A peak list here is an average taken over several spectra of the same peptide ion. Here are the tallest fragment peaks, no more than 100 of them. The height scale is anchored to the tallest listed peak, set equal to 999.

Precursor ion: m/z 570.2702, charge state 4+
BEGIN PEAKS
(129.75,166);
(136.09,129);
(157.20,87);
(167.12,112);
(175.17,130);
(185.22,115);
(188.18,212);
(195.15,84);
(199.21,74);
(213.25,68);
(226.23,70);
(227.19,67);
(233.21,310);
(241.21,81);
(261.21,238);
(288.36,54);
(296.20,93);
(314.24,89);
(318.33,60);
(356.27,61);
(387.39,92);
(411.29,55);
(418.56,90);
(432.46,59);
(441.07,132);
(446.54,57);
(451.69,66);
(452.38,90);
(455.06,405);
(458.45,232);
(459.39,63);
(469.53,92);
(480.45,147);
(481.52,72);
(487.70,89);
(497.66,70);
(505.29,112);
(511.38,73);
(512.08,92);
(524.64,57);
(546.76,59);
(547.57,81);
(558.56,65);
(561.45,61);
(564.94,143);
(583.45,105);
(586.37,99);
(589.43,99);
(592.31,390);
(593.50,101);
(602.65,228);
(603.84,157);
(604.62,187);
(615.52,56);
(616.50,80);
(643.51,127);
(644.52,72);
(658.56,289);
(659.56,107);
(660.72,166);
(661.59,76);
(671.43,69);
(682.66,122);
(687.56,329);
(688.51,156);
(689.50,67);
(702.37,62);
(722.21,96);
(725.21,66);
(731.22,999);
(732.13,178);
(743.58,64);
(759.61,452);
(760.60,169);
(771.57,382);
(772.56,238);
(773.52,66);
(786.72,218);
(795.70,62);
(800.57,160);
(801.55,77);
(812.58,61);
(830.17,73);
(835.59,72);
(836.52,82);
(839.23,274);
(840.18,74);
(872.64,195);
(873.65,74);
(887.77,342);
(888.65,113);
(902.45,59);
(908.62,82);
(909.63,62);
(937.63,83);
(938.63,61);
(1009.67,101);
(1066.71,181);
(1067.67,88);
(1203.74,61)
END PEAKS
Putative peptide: MEEDPSEPC(cam)HGHITSLAVLR
Certainty: 99%
Calculated monoisotopic mass: 2277.0518 Da
Cleavages seen: 15 of 19
Fragment matches: 157.20 (y1-H2O+); 175.17 (y1+); 233.21 (a2+); 261.21 (b2+); 288.36 (y2+); 387.39 (y3+); 458.45 (y4+); 459.39 (y4+ M+1); 505.29 (b4+); 592.31 (y16+++); 602.65 (y11++); 658.56 (y6+); 659.56 (y6+ M+1); 671.43 (b6-H2O+); 682.66 (y12++); 731.22 (y13++); 759.61 (y7+); 786.72 (y14-H2O++); 795.70 (y14++); 839.23 (y15++); 872.64 (y8+); 873.65 (y8+ M+1); 887.77 (y16++); 937.63 (b17-H2O++); 1009.67 (y9+ or y18++); 1066.71 (y10+); 1067.67 (y10+ M+1); 1203.74 (y11+)

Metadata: In terms of species, the sample is from Zea mays. Precursor fragmentation: HCD. Low-resolution MS/MS; allow 0.5 m/z on fragment masses.